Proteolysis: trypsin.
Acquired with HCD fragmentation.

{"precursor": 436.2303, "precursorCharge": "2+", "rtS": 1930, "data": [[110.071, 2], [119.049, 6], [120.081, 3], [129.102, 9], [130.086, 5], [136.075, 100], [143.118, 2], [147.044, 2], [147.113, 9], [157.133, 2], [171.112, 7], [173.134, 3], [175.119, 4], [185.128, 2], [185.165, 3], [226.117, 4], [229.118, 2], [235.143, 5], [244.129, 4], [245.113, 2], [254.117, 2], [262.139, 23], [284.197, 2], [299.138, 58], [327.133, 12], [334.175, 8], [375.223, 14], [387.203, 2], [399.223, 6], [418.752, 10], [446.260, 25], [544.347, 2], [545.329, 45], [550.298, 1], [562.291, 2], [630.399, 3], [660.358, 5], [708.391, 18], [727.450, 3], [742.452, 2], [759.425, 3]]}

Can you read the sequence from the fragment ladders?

The precursor is at m/z 436.2303, its charge is 2+, and its neutral mass is 870.446 Da.

From a start of water plus a proton (19.018), the y ions read from the C-terminal end:
y1 147.113: +128.095 = K
y2 262.139: +115.026 = tentatively D
y3 375.223: +113.084 = L/I
y4 446.260: +71.037 = A
y5 545.329: +99.069 = V
y6 708.391: +163.062 = Y
The whole peptide (MH+) lies 163.06 above the last y ion, matching Y

Putting the steps together: YYVAL<gap 115.026>K. This is not a full sequence. Mass does not tell L from I, so L stands for either.

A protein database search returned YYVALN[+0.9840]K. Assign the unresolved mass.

The gap of 115.026 is N[+0.9840], calculated 115.027.
Total: 870.449 Da calculated, 870.446 Da from the precursor.

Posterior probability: 0.99
Peak labels: 129.10 y1-H2O, 130.09 y1-NH3, 136.08 immonium Y, 143.12 internal-VA-CO, 147.11 y1, 157.13 internal-AL-CO, 171.11 internal-VA, 185.13 internal-AL, 229.12 internal-LN[+0.9840], 244.13 y2-H2O, 245.11 y2-NH3, 262.14 y2, 284.20 internal-VAL, 299.14 a2, 327.13 b2, 334.18 internal-YVA, 375.22 y3, 399.22 internal-VALN[+0.9840], 446.26 y4, 545.33 y5, 708.39 y6